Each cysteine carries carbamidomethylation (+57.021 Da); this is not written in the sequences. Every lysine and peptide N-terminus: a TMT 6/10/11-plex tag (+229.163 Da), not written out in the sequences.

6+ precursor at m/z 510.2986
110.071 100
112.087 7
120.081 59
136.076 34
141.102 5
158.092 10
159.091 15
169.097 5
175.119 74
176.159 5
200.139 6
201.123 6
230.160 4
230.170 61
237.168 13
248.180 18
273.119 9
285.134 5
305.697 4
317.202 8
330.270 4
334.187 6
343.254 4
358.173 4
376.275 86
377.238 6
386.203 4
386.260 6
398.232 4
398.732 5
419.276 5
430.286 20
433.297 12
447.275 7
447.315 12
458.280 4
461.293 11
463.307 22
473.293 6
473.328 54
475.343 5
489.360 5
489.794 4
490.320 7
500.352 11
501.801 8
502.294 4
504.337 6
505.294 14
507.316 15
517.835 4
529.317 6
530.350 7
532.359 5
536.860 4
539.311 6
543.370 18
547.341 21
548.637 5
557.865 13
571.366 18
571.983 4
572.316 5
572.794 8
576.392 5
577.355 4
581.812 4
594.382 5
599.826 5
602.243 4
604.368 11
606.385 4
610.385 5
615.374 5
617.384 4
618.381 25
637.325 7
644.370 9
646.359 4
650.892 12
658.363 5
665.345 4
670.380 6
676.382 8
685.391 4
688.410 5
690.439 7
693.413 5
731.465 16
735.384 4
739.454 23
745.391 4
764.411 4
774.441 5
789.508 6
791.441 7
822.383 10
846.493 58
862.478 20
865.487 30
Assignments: y1 +K = 376.28, y2 +P = 473.33, y2(2+) = 237.17, y3 +H = 610.39, y3(2+) = 305.70, y10(3+) = 571.98, b1 +S = 317.20, b2 +I = 430.29, b3 +L = 543.37, b5(2+) +VK = 500.35, b6(2+) +D = 557.87, imm H = 110.07, imm F = 120.08, tag ion = 230.17, y10(3+) M+1 = 572.32
What it could be:
- SILVKDTQAMKEMHFHPK [almost certain]
Monoisotopic mass: 3055.7486 Da; Precursor mass error: -0.2 ppm; Share of listed intensity explained: 36%; Backbone bonds with an ion: 9 of 17; Neutral mass: 3055.748 Da

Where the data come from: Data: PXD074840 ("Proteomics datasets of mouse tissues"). Sample source (organism): Mus musculus. The sample: strain: C57BL/6N; sex: male and female mixed in TMT set. Protein digestion was performed with trypsin. Acquisition: HCD on Orbitrap Exploris 240.